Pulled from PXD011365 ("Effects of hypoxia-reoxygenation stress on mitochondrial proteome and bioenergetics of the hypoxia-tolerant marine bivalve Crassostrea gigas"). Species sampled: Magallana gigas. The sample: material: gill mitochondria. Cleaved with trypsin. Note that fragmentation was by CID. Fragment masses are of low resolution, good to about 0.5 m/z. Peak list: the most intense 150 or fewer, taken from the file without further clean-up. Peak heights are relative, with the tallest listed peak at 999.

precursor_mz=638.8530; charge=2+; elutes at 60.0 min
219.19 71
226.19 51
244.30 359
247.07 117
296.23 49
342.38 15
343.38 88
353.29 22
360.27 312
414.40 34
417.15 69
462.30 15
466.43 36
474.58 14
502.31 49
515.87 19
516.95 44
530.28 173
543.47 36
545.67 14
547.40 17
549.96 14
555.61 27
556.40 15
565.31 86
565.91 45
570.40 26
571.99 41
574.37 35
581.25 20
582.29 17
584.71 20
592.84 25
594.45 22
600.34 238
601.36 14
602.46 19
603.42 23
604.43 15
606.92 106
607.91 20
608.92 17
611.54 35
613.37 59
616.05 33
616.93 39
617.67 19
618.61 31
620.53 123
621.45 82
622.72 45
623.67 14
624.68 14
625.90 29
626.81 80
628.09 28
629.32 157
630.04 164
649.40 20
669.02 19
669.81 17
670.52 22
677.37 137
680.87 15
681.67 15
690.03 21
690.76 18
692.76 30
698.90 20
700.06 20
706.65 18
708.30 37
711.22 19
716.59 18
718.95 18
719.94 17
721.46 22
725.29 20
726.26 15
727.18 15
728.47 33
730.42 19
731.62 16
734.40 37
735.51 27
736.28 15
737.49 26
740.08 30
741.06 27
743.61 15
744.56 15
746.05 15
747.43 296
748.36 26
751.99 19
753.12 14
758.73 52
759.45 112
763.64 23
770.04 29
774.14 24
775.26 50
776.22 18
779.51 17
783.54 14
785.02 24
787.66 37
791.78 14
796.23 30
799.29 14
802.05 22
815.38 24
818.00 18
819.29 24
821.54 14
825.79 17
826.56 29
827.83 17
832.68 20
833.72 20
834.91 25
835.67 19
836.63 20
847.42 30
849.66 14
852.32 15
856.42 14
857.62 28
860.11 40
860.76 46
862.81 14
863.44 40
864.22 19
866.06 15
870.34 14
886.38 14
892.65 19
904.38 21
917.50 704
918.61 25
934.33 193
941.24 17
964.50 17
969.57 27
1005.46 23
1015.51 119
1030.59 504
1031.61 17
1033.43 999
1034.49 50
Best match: M[+15.9949]VIGLFGEAVPK
Probability correct: 99%
Runners-up: -
Chemical formula: C59H97N13O16S
Calculated mass: 1275.6897 Da
Precursor error: +1.4 ppm
Explained intensity: 60%
Backbone bonds with an ion: 10 of 11
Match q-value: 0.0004
Precursor neutral mass: 1275.691 Da
Interpreted peaks: 219.19 a2, 226.19 y2-H2O, 244.30 y2, 247.07 b2, 343.38 y3, 360.27 b3, 414.40 y4, 417.15 b4, 502.31 a5, 530.28 b5, 565.31 y11++, 600.34 y6, 601.36 y6 isotope, 630.04 precursor-H2O++, 677.37 b6, 734.40 b7, 747.43 y7, 748.36 y7 isotope, 863.44 b8, 917.50 y9, 918.61 y9 isotope, 934.33 b9, 1015.51 b10-H2O, 1030.59 y10, 1031.61 y10 isotope, 1033.43 b10, 1034.49 b10 isotope